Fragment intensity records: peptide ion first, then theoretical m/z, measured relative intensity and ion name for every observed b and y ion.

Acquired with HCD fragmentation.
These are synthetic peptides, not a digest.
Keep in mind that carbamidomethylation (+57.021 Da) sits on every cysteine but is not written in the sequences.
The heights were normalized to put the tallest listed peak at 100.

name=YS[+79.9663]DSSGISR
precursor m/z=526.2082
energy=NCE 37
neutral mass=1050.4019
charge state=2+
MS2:
175.119; 17% <y1>
262.151; 15% <y2>
375.235; 7% <y3>
432.257; 36% <y4>
519.289; 40% <y5>
606.321; 100% <y6>
721.348; 28% <y7>
888.346; 3% <y8>

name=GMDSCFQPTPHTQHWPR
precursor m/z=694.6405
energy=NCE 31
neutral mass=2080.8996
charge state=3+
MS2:
175.119; 6% <y1>
189.069; 39% <b2>
272.172; 25% <y2>
304.096; 23% <b3>
391.128; 11% <b4>
458.251; 17% <y3>
481.241; 13% <y7 2+>
529.768; 94% <y8 2+>
551.159; 6% <b5>
580.291; 13% <y9 2+>
595.310; 12% <y4>
628.818; 100% <y10 2+>
698.227; 4% <b6>
723.369; 9% <y5>
766.381; 43% <y12 2+>
824.416; 19% <y6>
826.286; 2% <b7>
846.397; 32% <y13 2+>
889.913; 42% <y14 2+>
947.426; 65% <y15 2+>
961.475; 8% <y7>
1058.528; 41% <y8>
1159.576; 5% <y9>
1256.628; 44% <y10>
1384.687; 2% <y11>

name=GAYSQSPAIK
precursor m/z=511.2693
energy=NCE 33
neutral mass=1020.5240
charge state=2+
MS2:
129.066; 13% <b2>
147.113; 51% <y1>
260.197; 18% <y2>
292.129; 10% <b3>
322.192; 4% <y6 2+>
379.161; 7% <b4>
428.287; 46% <y4>
447.240; 4% <y8 2+>
515.319; 39% <y5>
643.377; 28% <y6>
730.409; 100% <y7>
893.473; 27% <y8>

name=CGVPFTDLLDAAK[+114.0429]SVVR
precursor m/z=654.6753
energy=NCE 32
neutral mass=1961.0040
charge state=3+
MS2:
175.119; 16% <y1>
218.059; 80% <b2>
274.187; 7% <y2>
317.128; 100% <b3>
351.716; 3% <y5 2+>
373.256; 6% <y3>
387.235; 5% <y6 2+>
414.181; 2% <b4>
422.754; 8% <y7 2+>
460.288; 29% <y4>
480.267; 3% <y8 2+>
536.809; 4% <y9 2+>
561.249; 4% <b5>
593.351; 3% <y10 2+>
650.865; 2% <y11 2+>
701.388; 7% <y12 2+>
702.426; 29% <y5>
773.463; 44% <y6>
774.923; 6% <y13 2+>
777.324; 17% <b7>
823.449; 93% <y14 2+>
844.500; 39% <y7>
872.983; 6% <y15 2+>
890.408; 12% <b8>
959.527; 88% <y8>
1072.611; 45% <y9>
1118.519; 3% <b10>
1185.695; 13% <y10>
1300.722; 10% <y11>
1401.770; 19% <y12>
1548.838; 3% <y13>

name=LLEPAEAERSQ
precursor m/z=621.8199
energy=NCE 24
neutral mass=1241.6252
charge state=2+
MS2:
147.076; 24% <y1>
227.175; 57% <b2>
234.108; 6% <y2>
356.218; 39% <b3>
390.210; 6% <y3>
395.688; 6% <y7 2+>
444.215; 80% <y8 2+>
508.736; 29% <y9 2+>
519.252; 10% <y4>
565.278; 4% <y10 2+>
590.289; 18% <y5>
653.350; 4% <b6>
719.332; 8% <y6>
790.369; 8% <y7>
887.422; 100% <y8>
1016.464; 22% <y9>
1096.563; 2% <b10>

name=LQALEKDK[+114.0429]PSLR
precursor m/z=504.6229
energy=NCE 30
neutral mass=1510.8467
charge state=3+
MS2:
175.119; 3% <y1>
236.648; 2% <y4 2+>
242.150; 18% <b2>
313.187; 4% <b3>
375.235; 2% <y3>
472.288; 15% <y4>
479.277; 14% <y7 2+>
543.799; 16% <y8 2+>
600.341; 20% <y9 2+>
635.859; 100% <y10 2+>
699.889; 13% <y11 2+>
714.426; 8% <y5>
829.453; 13% <y6>
957.548; 6% <y7>
1086.590; 4% <y8>

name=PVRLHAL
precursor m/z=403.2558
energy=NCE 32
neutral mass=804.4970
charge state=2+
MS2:
132.102; 30% <y1>
197.128; 5% <b2>
203.139; 20% <y2>
302.190; 100% <b5 2+>
337.708; 31% <b6 2+>
340.198; 5% <y3>
353.230; 20% <b3>
453.282; 2% <y4>
466.314; 11% <b4>
603.373; 61% <b5>
609.383; 17% <y5>
674.410; 8% <b6>
708.452; 27% <y6>

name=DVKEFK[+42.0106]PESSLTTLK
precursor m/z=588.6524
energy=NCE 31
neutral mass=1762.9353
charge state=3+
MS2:
147.113; 8% <y1>
215.103; 8% <b2>
260.197; 4% <y2>
343.198; 8% <b3>
361.245; 8% <y3>
395.211; 6% <b6 2+>
462.292; 14% <y4>
472.240; 26% <b4>
488.271; 54% <y9 2+>
573.324; 6% <y10 2+>
619.309; 27% <b5>
662.408; 18% <y6>
749.440; 64% <y7>
775.427; 14% <y13 2+>
789.414; 32% <b6>
878.483; 23% <y8>
975.536; 100% <y9>